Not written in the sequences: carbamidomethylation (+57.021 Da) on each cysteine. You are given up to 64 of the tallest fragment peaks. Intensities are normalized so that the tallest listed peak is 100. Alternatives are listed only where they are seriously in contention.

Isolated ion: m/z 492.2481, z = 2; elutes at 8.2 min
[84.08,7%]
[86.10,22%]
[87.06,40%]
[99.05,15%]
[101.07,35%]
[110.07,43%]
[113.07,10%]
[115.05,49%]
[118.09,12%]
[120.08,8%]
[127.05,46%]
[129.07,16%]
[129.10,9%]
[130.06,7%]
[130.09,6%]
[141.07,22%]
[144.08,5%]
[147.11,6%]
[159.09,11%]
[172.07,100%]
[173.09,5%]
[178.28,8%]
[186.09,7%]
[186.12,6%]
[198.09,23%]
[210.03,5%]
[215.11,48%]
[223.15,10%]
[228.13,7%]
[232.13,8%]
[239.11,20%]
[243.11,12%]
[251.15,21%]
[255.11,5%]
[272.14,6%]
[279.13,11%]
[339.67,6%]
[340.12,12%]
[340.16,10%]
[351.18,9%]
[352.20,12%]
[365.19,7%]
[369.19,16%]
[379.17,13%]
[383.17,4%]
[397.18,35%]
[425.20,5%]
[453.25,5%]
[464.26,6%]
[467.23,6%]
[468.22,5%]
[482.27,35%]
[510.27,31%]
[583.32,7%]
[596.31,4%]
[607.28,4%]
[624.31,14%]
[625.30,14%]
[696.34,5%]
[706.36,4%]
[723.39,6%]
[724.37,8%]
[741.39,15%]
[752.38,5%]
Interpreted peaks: nothing assigned
Peptide: none found
Observed mass: 982.482 Da

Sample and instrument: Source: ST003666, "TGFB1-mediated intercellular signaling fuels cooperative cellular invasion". The sample is from Homo sapiens. Sample details: material: conditioned medium; strain: leader subpopulation. Protein digestion was performed with trypsin. Instrument: Thermo Orbitrap Fusion Lumos Tribrid (fragmentation by HCD).